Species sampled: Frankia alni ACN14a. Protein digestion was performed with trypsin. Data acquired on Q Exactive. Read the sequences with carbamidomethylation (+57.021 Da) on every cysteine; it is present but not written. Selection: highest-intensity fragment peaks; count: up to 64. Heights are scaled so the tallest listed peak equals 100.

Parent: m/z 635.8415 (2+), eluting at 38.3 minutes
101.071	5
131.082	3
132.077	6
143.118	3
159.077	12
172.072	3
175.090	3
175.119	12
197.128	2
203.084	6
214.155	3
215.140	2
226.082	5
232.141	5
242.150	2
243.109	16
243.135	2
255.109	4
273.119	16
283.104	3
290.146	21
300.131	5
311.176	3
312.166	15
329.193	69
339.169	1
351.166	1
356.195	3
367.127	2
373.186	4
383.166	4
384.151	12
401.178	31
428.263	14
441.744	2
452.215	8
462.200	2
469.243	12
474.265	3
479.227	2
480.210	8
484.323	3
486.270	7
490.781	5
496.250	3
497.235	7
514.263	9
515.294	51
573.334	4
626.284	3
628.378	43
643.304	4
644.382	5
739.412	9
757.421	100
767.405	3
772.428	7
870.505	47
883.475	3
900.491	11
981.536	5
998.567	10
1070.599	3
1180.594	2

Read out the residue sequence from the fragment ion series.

A precursor at m/z 635.8415 with charge 2+ means a neutral mass of 1269.668 Da.

The y-ion series, read from the C-terminus, with a start of 19.018 (water plus a proton):
y1 175.119: +156.101 = R
y2 232.141: +57.022 = G
y3 329.193: +97.052 = P
y4 428.263: +99.070 = V
y5 515.294: +87.031 = S
y6 628.378: +113.084 = L/I
y7 757.421: +129.043 = E
y8 870.505: +113.084 = L/I
y9 998.567: +128.062 = Q
How far from the last y ion to MH+? 272.11 = residues not identified by this step

Start at 1.007 (a proton) and follow the b series from the N-terminus:
b2 159.077: +158.070 = a gap (could be A + S, or G + T, in either order)
b3 273.119: +114.042 = N
b4 401.178: +128.059 = Q
b5 514.263: +113.085 = L/I
b6 643.304: +129.041 = E

Reading, N- to C-terminus: <158.070>NQLELSVPGR (unresolved stretches are given as masses). Leu and Ile weigh the same, so both are written L.

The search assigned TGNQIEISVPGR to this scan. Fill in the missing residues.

TG weighs 158.069, for the gap of 158.070.
The peptide's calculated mass is 1269.668 Da.

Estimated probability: 99%
Assigned peaks: 101.071 [imm Q], 131.082 [a2], 159.077 [b2], 172.072 [internal-GN], 175.119 [y1], 197.128 [internal-VP], 214.155 [internal-QI-CO], 215.140 [internal-IE-CO], 232.141 [y2], 242.150 [internal-QI], 243.109 [internal-NQ], 243.135 [internal-IE], 255.109 [b3-H2O], 273.119 [b3], 300.131 [internal-GNQ], 312.166 [y3-NH3], 329.193 [y3], 356.195 [internal-NQI], 373.186 [a4], 383.166 [b4-H2O], 384.151 [b4-NH3], 401.178 [b4], 428.263 [y4], 486.270 [a5], 490.781 [y9-H2O++], 496.250 [b5-H2O], 497.235 [b5-NH3], 514.263 [b5], 515.294 [y5], 626.284 [b6-NH3], 628.378 [y6], 643.304 [b6], 739.412 [y7-H2O], 757.421 [y7], 870.505 [y8], 981.536 [y9-NH3], 998.567 [y9]
Likely interfering peptide: MAAVQQAVELGR [z=2] - 203.084 [b2], 474.265 [y4], 573.334 [y5], 772.428 [y7], 900.491 [y8], 1070.599 [y10]